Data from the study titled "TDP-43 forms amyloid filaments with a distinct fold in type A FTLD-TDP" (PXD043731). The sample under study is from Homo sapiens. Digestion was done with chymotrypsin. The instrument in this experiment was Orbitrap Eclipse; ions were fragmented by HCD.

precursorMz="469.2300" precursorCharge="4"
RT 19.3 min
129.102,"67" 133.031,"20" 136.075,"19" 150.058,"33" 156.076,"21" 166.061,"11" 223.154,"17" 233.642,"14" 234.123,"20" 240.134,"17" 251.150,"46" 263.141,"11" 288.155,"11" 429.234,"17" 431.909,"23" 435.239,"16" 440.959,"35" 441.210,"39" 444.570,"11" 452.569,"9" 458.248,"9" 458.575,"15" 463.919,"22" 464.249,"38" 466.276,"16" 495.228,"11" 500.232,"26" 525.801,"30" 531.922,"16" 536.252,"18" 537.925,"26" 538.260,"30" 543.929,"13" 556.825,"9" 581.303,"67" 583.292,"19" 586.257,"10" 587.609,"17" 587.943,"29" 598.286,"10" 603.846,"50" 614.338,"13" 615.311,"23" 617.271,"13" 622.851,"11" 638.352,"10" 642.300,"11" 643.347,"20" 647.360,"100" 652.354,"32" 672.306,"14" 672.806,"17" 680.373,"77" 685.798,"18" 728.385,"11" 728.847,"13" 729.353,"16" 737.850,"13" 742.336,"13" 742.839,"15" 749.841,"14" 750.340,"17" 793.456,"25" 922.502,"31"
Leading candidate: LHQSHEEREHAEKLM
Chance of being right: 0.99
Mods: none
Monoisotopic mass: 1872.8901 Da
Bonds covered: 7 of 14
Protein match: Ferritin heavy chain (FTH1, P02794)
Location: 57-71
Organism: Homo sapiens
Measured neutral mass: 1872.891 Da
Order not shown by the fragments: Q3-E9, A11-E12
Explained peaks: 150.06 y(1), 223.15 a(2), 251.15 b(2), 263.14 y(2), 440.96 y(14)^4+, 441.21 y(14)^4+ isotope, 495.23 b(12)^3+, 500.23 b(8)-H2O^2+, 537.93 b(13)^3+, 538.26 b(13)^3+ isotope, 587.61 y(14)^3+, 587.94 y(14)^3+ isotope, 642.30 b(10)^2+, 728.39 y(6), 742.34 b(12)^2+, 742.84 b(12)^2+ isotope